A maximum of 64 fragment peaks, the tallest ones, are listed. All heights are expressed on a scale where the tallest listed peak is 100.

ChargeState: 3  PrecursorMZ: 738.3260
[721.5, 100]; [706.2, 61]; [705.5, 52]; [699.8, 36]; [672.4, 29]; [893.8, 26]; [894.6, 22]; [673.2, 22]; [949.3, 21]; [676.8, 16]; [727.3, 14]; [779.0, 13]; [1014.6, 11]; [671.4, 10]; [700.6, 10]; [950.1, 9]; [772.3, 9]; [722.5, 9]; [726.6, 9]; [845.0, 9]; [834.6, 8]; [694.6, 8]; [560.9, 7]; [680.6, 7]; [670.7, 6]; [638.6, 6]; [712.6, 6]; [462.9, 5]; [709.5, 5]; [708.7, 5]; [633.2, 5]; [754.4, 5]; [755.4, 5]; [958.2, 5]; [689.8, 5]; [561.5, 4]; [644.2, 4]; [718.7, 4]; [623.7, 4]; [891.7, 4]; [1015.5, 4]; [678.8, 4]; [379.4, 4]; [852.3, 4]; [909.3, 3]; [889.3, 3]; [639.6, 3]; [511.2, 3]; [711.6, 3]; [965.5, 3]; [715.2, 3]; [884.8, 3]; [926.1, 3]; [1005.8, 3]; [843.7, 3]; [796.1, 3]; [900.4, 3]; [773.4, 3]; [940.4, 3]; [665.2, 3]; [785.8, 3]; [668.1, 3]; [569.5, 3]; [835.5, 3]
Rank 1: ANLQTEDPGS[Phospho]PVS[Phospho]PKNDRK (confidence 99%)
Chemical formula: C85H143N27O38P2; Calculated monoisotopic mass: 2211.9563 Da; Precursor error: -0.0 ppm; Observed mass: 2211.956 Da; Order taken from the database: A1-N2, L3-Q4, T5-E6, P8-S10, P11-K19
Annotated peaks: y9++ at 560.9, y12++ at 721.5, y13++ at 779.0, y15++ at 893.8, y17++ at 1014.6, y17+++ at 676.8, b7 at 772.3, y15-H3PO4++ at 845.0, b7-H2O at 754.4, precursor-H3PO4+++ at 705.5, b7 M+1 at 773.4

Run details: The sample is from Arabidopsis thaliana. Conditions of this sample: material: guard cell protoplasts; extract: phosphopeptide enrichment (HAMMOC titania). Digestion protease: trypsin. Which instrument? LTQ Orbitrap. The fragment scans are low resolution (about ±0.5 m/z).